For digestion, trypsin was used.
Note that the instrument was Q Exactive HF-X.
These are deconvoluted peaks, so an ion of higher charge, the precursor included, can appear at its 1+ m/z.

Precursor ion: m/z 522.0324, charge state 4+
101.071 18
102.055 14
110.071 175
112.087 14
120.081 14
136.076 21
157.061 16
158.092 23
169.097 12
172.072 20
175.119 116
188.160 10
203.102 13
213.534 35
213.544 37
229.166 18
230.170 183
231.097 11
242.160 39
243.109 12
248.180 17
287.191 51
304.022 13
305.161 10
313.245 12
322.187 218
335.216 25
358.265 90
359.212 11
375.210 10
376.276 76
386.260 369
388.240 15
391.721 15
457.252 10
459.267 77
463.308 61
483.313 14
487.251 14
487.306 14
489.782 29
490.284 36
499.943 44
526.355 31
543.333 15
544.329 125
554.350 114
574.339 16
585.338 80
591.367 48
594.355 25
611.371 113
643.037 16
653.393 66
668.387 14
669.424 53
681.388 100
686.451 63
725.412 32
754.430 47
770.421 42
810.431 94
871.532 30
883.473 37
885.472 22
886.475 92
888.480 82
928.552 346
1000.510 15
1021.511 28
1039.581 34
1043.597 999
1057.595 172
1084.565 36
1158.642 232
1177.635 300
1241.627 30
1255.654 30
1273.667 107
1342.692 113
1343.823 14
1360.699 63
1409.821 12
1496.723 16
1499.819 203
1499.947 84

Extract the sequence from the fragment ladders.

From precursor m/z 522.0324 and charge 4+, the neutral mass comes to 2084.100 Da.

y ladder, starting at 19.018 for water plus a proton, read from the C-terminus:
y1 376.276: +357.258 = K(+229.16)
y 686.451: +310.175 = an open gap
y 871.532: +185.081 = possibly A + N, or G + Q
y 928.552: +57.020 = G
y 1057.595: +129.043 = E
y 1158.642: +101.047 = T
y 1273.667: +115.025 = D
y 1360.699: +87.032 = S
Difference between MH+ and the last y ion: 724.41 = an open gap

b-ion ladder, read starting at the N-terminus, from a single proton (1.007):
b1 287.191: +286.184 = G with the terminal +229.16
b2 386.260: +99.069 = V
b3 483.313: +97.053 = P
b4 554.350: +71.037 = A
b5 611.371: +57.021 = G
b6 725.412: +114.041 = N
b 1496.723: +771.311 = an open gap
Gap between the last b ion and the whole peptide (MH+, less water): 570.37 = an open gap

Between the cleavages of b 1496.723 and y 686.451, by the precursor mass: 97.06 = P
Between the cleavages of b 1496.723 and y 376.276, by the precursor mass: 213.12 = possibly G + R, or N + V

These singly charged ions give only part of the sequence: [TMT6plex]-GVPAGNSDTEG(185.081 Da)P(213.12 Da)K[TMT6plex].

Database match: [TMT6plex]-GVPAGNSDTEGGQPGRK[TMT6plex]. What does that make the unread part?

The gap of 185.081 is GQ, calculated 185.080.
The gap of 213.12 is GR, calculated 213.123.
The whole peptide comes to 2084.102 Da, against 2084.100 measured.

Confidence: very high, 99%
Fragment annotation: y(1) +K[TMT6plex] 376.28; y(4) +PGR 686.45; y(6) +GQ 871.53; y(7) +G 928.55; y(8) +E 1057.60; y(9) +T 1158.64; y(10) +D 1273.67; y(11) +S 1360.70; b(1) +[TMT6plex]-G 287.19; b(2) +V 386.26; b(3) +P 483.31; b(4) +A 554.35; b(5) +G 611.37; b(6) +N 725.41; b(14) 1496.72; y(4)-NH3 669.42; y(4)-NH3^2 335.22; y(8)-H2O 1039.58; y(10)-H2O 1255.65; y(11)-H2O 1342.69; a(2) 358.27; a(4) 526.36; int. AGN 243.11; Imm-Q 101.07; Imm-E 102.06; Imm-R-NH3 112.09; tag ion 230.17